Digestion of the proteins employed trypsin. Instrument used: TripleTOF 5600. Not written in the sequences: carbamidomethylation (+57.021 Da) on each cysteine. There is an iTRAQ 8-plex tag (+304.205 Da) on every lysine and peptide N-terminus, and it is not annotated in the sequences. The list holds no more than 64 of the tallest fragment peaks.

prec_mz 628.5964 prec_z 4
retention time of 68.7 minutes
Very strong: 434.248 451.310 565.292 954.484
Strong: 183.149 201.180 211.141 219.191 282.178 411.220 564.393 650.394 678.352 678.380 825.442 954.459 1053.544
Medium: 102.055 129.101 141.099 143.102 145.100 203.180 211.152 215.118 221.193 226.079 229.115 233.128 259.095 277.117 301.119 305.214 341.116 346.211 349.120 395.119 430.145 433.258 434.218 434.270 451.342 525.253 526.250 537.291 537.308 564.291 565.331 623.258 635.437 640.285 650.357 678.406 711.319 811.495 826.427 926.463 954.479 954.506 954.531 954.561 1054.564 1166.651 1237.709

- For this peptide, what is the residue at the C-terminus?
  The residue is lysine (K).

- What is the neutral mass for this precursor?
  Mass (neutral) 2510.356 Da, computed as (m/z − 1.00728) × 4.

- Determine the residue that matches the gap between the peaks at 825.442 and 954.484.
  Gap 129.042: glutamate (E), residue mass 129.043.

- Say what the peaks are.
  451.310	y1
564.393	y2
635.437	y3
434.248	b1
565.292	b2
678.380	b3
825.442	b4
954.484	b5
1053.544	b6
1166.651	b7
537.308	a2
650.394	a3
282.178	int(LAP)
411.220	int(PLAE)
640.285	int(PLAEND)
102.055	immonium E

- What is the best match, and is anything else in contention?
  EMIFEVLAPLAENDAIK - 0.99